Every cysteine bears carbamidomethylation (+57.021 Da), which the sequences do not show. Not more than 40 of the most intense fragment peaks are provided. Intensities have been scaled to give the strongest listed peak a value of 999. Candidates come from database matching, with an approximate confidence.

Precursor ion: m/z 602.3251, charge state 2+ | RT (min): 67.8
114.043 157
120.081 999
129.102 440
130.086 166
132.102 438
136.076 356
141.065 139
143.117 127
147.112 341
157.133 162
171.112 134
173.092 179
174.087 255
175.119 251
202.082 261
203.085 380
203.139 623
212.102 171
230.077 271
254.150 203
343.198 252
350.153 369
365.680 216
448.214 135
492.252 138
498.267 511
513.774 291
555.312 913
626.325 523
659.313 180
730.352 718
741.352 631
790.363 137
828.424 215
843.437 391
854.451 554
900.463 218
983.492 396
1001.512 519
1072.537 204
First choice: KEQCLALGTAL (99%)
Modified residues: only the fixed ones
Calculated mass: 1202.6329 Da
Precursor mass error: +2.3 ppm
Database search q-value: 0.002
Cleavage: one end was not made by the enzyme
Fragment assignments: 132.102 = y1, 203.139 = y2, 659.313 = b5, 730.352 = b6, 365.680 = b6 2+, 843.437 = b7, 900.463 = b8, 1001.512 = b9, 1072.537 = b10, 343.198 = y4-H2O, 983.492 = b9-H2O, 492.252 = b9-H2O 2+

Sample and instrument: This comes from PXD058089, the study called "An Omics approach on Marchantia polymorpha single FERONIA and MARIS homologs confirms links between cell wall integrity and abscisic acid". This one is from Marchantia polymorpha. Conditions of this sample: run type: fraction series; material: thallus with rhizoids; pooled conditions: Tak-1, Tak-2, Mpfer-1, Mpmri-1; extract: strong cation exchange fractionation; fraction: SCX fraction 5. Peptides were generated by digestion with trypsin. Fragmentation was carried out by HCD, with Q Exactive Plus as the instrument.